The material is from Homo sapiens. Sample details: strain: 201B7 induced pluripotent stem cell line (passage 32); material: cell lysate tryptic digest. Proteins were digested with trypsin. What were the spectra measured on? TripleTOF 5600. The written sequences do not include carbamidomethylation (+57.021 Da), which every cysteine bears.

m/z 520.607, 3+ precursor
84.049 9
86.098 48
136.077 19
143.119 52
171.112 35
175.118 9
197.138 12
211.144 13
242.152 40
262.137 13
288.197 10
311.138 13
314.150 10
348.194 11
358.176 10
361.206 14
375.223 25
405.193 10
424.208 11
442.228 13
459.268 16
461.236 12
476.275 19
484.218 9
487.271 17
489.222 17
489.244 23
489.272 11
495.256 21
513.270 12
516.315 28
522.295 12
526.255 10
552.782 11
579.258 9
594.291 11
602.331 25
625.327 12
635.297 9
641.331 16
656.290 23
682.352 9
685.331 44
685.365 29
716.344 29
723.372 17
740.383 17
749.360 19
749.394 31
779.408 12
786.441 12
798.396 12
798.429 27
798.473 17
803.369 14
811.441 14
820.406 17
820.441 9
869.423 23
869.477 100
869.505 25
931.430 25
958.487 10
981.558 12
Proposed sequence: AELQAQVAFLQGER (99%)
Mods: none; Formula: C68H110N20O22; Monoisotopic mass: 1558.8104 Da; Intensity explained: 22%; Bond coverage: 8 of 13; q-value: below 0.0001; Protein match: Striatin-4 (STRN4, Q9NRL3); Protein positions: 91-104; Taxon: Homo sapiens; Stretches of unproven order: A1-Q4, Q11-E13
Peak labels:
175.118,y1+
489.244,y4+
602.331,y5+
749.394,y6+
820.441,y7+
442.228,b4+
513.270,b5+
641.331,b6+
740.383,b7+
811.441,b8+
958.487,b9+
495.256,b5-H2O+
723.372,b7-NH3+
86.098,Imm-L/I